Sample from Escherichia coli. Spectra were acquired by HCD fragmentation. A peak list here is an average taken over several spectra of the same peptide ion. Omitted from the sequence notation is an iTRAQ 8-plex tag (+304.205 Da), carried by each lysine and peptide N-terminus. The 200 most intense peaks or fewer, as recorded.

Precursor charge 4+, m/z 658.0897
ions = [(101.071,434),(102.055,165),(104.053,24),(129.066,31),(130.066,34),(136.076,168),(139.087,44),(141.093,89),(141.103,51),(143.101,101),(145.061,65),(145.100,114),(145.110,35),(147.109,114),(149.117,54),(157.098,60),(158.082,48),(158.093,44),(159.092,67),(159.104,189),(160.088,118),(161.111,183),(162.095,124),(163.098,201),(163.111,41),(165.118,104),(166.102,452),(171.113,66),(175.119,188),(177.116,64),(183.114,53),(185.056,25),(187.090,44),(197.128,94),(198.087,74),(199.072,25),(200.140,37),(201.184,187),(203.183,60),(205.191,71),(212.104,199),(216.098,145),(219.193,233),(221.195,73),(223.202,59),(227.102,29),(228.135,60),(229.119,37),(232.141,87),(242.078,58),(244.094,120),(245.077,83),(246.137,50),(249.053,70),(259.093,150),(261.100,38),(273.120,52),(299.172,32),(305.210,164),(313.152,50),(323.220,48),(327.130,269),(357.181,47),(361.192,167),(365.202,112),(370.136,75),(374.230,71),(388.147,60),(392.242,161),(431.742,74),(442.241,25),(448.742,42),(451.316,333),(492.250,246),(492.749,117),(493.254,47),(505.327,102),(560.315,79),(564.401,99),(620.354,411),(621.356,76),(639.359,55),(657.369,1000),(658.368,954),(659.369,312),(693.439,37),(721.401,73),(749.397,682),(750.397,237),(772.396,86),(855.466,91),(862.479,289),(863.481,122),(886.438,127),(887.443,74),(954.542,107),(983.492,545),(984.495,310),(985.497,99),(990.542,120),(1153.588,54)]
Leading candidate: SLDELQDGSQVAVPNDPTNLGR (prob. 99%)
PTMs: only the fixed ones | Explained intensity: 41% | Protein: D-methionine-binding lipoprotein MetQ (metQ, P28635) | Residues: 123-144 | Species: Escherichia coli | Order not shown by the fragments: D7-V11, A12-V13, D16-P17, T18-L20
Explained peaks:
- b4+, 749.397
- y9+, 983.492
- immonium Q, 101.071
- b3+, 620.354
- y9+ isotope, 984.495
- b5+, 862.479
- int(PND), 327.130
- y9++, 492.250
- b4+ isotope, 750.397
- y1+, 175.119
- immonium E, 102.055
- tag ion, 305.210
- b1+, 392.242
- y8+, 886.438
- b5+ isotope, 863.481
- b6+, 990.542
- y9++ isotope, 492.749
- b2+, 505.327
- y9+ 2nd isotope, 985.497
- y2+, 232.141
- y7+, 772.396
- y5+, 560.315
- b3+ isotope, 621.356
- y8+ isotope, 887.443
- a4+, 721.401
- int(QDGS), 388.147
- y6-H2O+, 639.359
- y11+, 1153.588
- int(GSQ), 273.120
- int(PTN), 313.152
- y9++ 2nd isotope, 493.254
- int(LQD), 357.181
- y1-NH3+, 158.093
- int(QVA), 299.172
- y4-NH3+, 442.241